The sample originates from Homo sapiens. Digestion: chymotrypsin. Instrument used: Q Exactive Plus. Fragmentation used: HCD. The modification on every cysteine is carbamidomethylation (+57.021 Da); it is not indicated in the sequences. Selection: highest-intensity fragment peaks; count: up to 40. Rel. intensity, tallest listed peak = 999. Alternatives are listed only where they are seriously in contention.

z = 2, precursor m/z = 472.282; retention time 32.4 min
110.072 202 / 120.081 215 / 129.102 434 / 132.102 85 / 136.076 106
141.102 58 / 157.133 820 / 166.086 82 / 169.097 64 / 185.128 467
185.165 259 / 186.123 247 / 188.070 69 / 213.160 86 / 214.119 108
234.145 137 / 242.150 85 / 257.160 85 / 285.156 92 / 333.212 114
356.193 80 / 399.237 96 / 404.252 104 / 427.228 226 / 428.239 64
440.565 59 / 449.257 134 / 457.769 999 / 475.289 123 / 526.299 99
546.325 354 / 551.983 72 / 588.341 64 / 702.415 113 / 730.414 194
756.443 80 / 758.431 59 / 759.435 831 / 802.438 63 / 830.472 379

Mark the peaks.
234.15 [y2], 333.21 [y3], 404.25 [y4], 475.29 [y5], 546.33 [y6], 702.42 [y8], 759.44 [y9], 830.47 [y10], 185.13 [b2], 242.15 [b3], 129.10 [y1-H2O], 157.13 [a2], 214.12 [GGV internal], 285.16 [AGGV internal]

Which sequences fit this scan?
LAGGVAAAVSK
Match confidence: secure, 99%

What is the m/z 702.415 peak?
Assignment for m/z 702.415: y8, i.e. the last 8 residues (GVAAAVSK), charge 1+.

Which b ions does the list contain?
b2 and b3.

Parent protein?
ADP/ATP translocase 1 (SLC25A4, P12235), residues 13 to 23; the same sequence is also encoded elsewhere (other genes: 1).